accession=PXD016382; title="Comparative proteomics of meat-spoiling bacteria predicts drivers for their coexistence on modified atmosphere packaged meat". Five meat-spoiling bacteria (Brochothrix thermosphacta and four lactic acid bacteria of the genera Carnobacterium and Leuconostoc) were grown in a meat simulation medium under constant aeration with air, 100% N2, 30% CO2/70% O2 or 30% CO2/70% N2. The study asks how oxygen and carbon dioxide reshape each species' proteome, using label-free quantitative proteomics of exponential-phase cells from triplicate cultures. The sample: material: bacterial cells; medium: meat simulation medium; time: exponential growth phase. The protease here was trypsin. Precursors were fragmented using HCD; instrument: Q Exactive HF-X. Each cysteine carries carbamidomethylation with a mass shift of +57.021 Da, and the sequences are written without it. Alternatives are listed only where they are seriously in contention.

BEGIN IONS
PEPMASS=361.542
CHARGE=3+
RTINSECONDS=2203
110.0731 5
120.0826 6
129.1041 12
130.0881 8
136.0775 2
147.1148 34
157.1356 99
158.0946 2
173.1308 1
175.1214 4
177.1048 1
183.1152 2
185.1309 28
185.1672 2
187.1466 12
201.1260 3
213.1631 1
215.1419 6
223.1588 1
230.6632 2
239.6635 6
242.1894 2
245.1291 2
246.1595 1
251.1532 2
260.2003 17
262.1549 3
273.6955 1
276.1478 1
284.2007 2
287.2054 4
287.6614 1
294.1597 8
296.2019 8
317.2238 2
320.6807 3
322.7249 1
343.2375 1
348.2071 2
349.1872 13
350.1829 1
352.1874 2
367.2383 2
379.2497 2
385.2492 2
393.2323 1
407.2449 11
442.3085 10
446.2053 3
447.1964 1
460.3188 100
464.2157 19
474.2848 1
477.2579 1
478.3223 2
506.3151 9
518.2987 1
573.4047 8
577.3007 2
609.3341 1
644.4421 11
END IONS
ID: GVHLVIDSSR
Posterior probability: 99%
Competing matches: none
Modified residues: none | Calculated mass: 1081.5880 Da | Matched intensity: 19% | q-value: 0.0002 | Protein: Alpha-glycerophosphate oxidase (glpO, A0AAW9K5G9) | Protein positions: 258-267 | Organism: Carnobacterium maltaromaticum | Order not fixed by the main ion series: G1-H3
Peaks accounted for:
| m/z | ion |
|---|---|
| 464.2157 | y4 |
| 349.1872 | y3 |
| 129.1041 | a2 |
| 407.2449 | b4 |
| 506.3151 | b5 |
| 294.1597 | b3 |
| 110.0731 | Imm-H |
| 175.1214 | y1 |
| 446.2053 | y4-H2O |
| 262.1549 | y2 |
| 577.3007 | y5 |
| 478.3223 | a5 |
| 158.0946 | y1-NH3 |
| 379.2497 | a4 |
| 245.1291 | y2-NH3 |
| 276.1478 | b3-H2O |